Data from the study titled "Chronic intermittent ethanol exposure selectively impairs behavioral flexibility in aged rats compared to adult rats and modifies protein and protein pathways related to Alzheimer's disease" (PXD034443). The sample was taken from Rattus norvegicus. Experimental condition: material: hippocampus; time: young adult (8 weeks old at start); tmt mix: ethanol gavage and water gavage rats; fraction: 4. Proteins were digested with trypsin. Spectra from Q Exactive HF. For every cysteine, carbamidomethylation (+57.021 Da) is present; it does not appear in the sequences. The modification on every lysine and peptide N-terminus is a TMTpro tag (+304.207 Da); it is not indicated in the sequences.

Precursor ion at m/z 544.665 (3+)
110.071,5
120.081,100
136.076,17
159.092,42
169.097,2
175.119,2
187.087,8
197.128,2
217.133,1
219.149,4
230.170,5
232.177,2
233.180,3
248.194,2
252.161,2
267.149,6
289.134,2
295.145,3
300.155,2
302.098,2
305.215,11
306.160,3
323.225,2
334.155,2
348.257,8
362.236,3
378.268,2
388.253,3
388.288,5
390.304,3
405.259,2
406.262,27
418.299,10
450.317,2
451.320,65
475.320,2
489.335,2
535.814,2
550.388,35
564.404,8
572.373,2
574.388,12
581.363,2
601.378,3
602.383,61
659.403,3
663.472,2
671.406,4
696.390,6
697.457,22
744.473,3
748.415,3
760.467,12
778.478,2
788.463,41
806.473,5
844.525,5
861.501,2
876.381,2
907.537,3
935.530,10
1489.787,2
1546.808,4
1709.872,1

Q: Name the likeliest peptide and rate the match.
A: TPVWFFVK - 99%

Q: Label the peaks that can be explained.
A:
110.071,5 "?"
120.081,100 "imm(F)"
136.076,17 "?"
159.092,42 "imm(W)"
169.097,2 "?"
175.119,2 "?"
187.087,8 "?"
197.128,2 "PV internal"
217.133,1 "?"
219.149,4 "?"
230.170,5 "?"
232.177,2 "?"
233.180,3 "?"
248.194,2 "?"
252.161,2 "?"
267.149,6 "FF-CO internal"
289.134,2 "?"
295.145,3 "FF internal"
300.155,2 "?"
302.098,2 "?"
305.215,11 "cleaved tag"
306.160,3 "WF-CO internal"
323.225,2 "?"
334.155,2 "WF internal"
348.257,8 "?"
362.236,3 "?"
378.268,2 "a_1"
388.253,3 "?"
388.288,5 "?"
390.304,3 "?"
405.259,2 "?"
406.262,27 "b_1"
418.299,10 "?"
450.317,2 "?"
451.320,65 "y_1"
475.320,2 "a_2"
489.335,2 "?"
535.814,2 "?"
550.388,35 "y_2"
564.404,8 "?"
572.373,2 "?"
574.388,12 "a_3"
581.363,2 "?"
601.378,3 "?"
602.383,61 "b_3"
659.403,3 "?"
663.472,2 "?"
671.406,4 "?"
696.390,6 "?"
697.457,22 "y_3"
744.473,3 "?"
748.415,3 "?"
760.467,12 "a_4"
778.478,2 "?"
788.463,41 "b_4"
806.473,5 "?"
844.525,5 "y_4"
861.501,2 "?"
876.381,2 "?"
907.537,3 "a_5"
935.530,10 "b_5"
1489.787,2 "?"
1546.808,4 "?"
1709.872,1 "?"

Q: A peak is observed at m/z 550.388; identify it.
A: m/z: 550.388 | Ion: y_2 | Description: the last 2 residues (VK), charge 1+